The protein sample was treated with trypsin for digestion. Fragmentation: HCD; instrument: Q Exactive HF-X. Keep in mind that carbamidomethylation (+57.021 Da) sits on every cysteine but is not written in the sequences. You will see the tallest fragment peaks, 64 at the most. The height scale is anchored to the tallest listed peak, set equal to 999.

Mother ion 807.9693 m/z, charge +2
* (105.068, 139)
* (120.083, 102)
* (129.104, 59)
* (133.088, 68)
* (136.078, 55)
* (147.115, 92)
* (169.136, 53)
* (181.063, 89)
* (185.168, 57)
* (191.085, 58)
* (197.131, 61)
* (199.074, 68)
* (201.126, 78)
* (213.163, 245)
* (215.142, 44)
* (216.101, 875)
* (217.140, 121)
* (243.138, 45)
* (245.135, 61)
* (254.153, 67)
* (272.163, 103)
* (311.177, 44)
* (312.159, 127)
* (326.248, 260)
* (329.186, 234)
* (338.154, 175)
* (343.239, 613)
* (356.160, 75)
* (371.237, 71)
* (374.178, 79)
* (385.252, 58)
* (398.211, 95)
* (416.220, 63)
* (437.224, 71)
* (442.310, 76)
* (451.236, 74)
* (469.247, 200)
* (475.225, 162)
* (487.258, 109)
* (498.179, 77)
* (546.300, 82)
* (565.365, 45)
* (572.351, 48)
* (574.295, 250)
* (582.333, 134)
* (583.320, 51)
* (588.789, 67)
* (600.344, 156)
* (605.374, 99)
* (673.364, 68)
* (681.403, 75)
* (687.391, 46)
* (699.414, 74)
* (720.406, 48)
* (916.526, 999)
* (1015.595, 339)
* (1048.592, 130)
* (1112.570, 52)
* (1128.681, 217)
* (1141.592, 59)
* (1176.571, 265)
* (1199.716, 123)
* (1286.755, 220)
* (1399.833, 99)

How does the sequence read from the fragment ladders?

Given a precursor m/z of 807.9693 and a charge of 2+, the neutral mass equals 1613.924 Da.

From a start of water plus a proton (19.018), the y ions read from the C-terminal end:
y1 147.115: +128.097 = K
y3 343.239: +196.124 = a mass that would fit P + V
y4 442.310: +99.071 = V
y5 605.374: +163.064 = Y
y6 720.406: +115.032 = D
y8 916.526: +196.120 = a mass that would fit P + V
y9 1015.595: +99.069 = V
y10 1128.681: +113.086 = L/I
y11 1199.716: +71.035 = A
y12 1286.755: +87.039 = S
y13 1399.833: +113.078 = L/I
Delta mass, final y ion to intact peptide (MH+): 215.10 = a mass that would fit N + T, or Q + S

b ions, from the N-terminus, starting at a proton (1.007):
b2 216.101: +215.094 = a mass that would fit N + T, or Q + S
b3 329.186: +113.085 = L/I
b4 416.220: +87.034 = S
b5 487.258: +71.038 = A
b6 600.344: +113.086 = L/I
b7 699.414: +99.070 = V

Combined: <gap 215.094>LSALV<gap 196.120>DYV<gap 196.124>K. These steps give only the mass of each gap. Any L could be I.

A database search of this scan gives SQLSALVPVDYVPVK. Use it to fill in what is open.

The gap of 215.094 is SQ, calculated 215.091.
The gap of 196.120 is PV, calculated 196.121.
The gap of 196.124 is PV, calculated 196.121.
Total: 1613.903 Da calculated, 1613.924 Da from the precursor.

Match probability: 99%
Peak assignments:
916.53: y8
216.10: b2
343.24: y3
1015.60: y9
574.30: PVDYV internal
213.16: LV internal
329.19: b3
1286.76: y12
1128.68: y10
469.25: b5-H2O
475.23: PVDY internal
600.34: b6
582.33: b6-H2O
312.16: b3-NH3
1199.72: y11
487.26: b5
272.16: LSA internal
1399.83: y13
605.37: y5
398.21: b4-H2O
147.12: y1
201.13: LS internal
442.31: y4
681.40: b7-H2O
699.41: b7
371.24: SALV internal
199.07: b2-NH3
254.15: LSA-H2O internal
416.22: b4
197.13: VP internal
129.10: y1-H2O
385.25: LSAL internal
185.17: LV-CO internal
136.08: imm(Y)
169.14: VP-CO internal
583.32: b6-NH3
720.41: y6
572.35: a6
311.18: b3-H2O